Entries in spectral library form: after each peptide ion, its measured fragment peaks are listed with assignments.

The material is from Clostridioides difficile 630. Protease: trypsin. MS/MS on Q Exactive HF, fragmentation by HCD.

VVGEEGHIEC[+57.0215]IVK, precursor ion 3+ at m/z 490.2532
107.050	3	?
110.072	4	imm(H)
115.087	3	?
119.050	5	?
120.081	15	?
129.103	46	y1-H2O+
130.087	16	y1-NH3+
135.068	3	?
136.076	91	?
146.060	7	?
147.113	19	y1+
159.077	3	?
171.149	28	a2+
187.072	5	?
188.071	6	?
191.082	5	?
199.144	5	b2+
201.123	4	?
206.082	7	?
226.119	5	?
230.113	3	?
233.092	9	?
233.165	9	?
235.145	15	?
244.130	3	?
246.181	6	y2+
251.103	100	?
261.088	5	?
261.156	11	?
279.098	12	?
358.192	3	?
376.115	4	?
424.220	10	?
449.742	4	y7++
464.212	3	?
478.256	4	y8++
493.171	4	?
510.196	3	?
511.184	18	?
519.299	3	y4+
539.179	4	?
545.746	15	?
552.315	6	?
595.279	6	?
623.280	4	?
635.811	15	y11++
648.343	4	y5+
667.276	4	?
685.342	4	y12++
715.377	3	?
719.363	9	?
752.326	3	?
761.420	6	y6+
812.328	3	?
830.339	6	?
866.433	4	?
912.352	7	?
927.421	12	?
944.379	3	?
945.367	4	?
955.511	4	y8+
1025.430	5	?
1090.486	13	?
1124.496	3	?
Conf.: high

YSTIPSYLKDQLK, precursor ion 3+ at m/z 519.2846
119.049	10	?
120.081	2	?
129.103	8	y1-H2O+
130.087	5	y1-NH3+
136.076	100	imm(Y)
136.086	2	?
147.113	7	y1+
149.045	18	?
157.097	4	PS-CO internal
167.056	12	?
169.133	3	?
171.077	2	ST-H2O internal
178.087	11	?
185.093	6	PS internal
185.165	6	?
187.145	17	?
189.087	4	ST internal
205.096	1	?
209.903	6	?
221.084	3	?
223.064	3	?
223.108	18	a2+
233.093	3	b2-H2O+
238.155	1	?
239.095	5	?
244.093	1	DQ internal
249.160	6	YL-CO internal
251.102	6	b2+
277.155	1	YL internal
281.052	17	?
284.162	5	?
299.062	64	?
299.091	1	?
299.102	1	?
316.129	1	?
330.144	3	PSY-H2O internal
334.140	4	b3-H2O+
341.018	1	?
344.977	16	?
348.155	5	PSY internal
359.029	9	?
371.230	3	y3-NH3+
388.255	4	y3+
415.038	15	?
433.240	3	?
454.265	2	y7++
461.238	3	IPSY internal
485.273	1	y4-H2O+
496.259	3	?
497.783	5	y8++
503.286	5	y4+
537.306	2	y9-H2O++
546.309	45	y9++
602.853	3	y10++
631.379	9	y5+
744.467	8	y6+
761.369	7	?
824.420	5	?
832.420	3	?
874.447	3	?
907.527	7	y7+
945.509	7	?
994.557	11	y8+
1091.612	31	y9+
Conf.: high

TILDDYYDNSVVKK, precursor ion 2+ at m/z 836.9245
101.072	4	?
120.081	5	?
120.613	3	?
129.103	20	y1-H2O+
130.086	6	y1-NH3+
136.076	20	imm(Y)
143.118	5	?
147.114	5	y1+
177.941	3	?
187.144	100	a2+
190.614	3	?
215.140	41	b2+
229.119	4	LD internal
235.145	4	?
256.832	3	?
263.140	5	?
275.208	7	y2+
300.119	5	?
305.963	5	?
306.003	6	?
310.175	4	?
318.132	6	?
344.147	7	LDD internal
390.729	3	?
530.285	3	a5+
558.280	3	b5+
627.294	5	?
673.316	6	y11++
674.423	6	y6+
686.909	4	?
708.692	4	?
729.859	6	y12++
789.446	11	y7+
814.865	5	?
815.357	15	?
827.840	4	?
952.505	24	y8+
959.532	3	?
973.525	4	?
1047.516	4	?
1115.571	13	y9+
1156.562	4	?
1230.608	13	y10+
1236.670	4	?
1345.635	15	y11+
1458.726	22	y12+
Conf.: high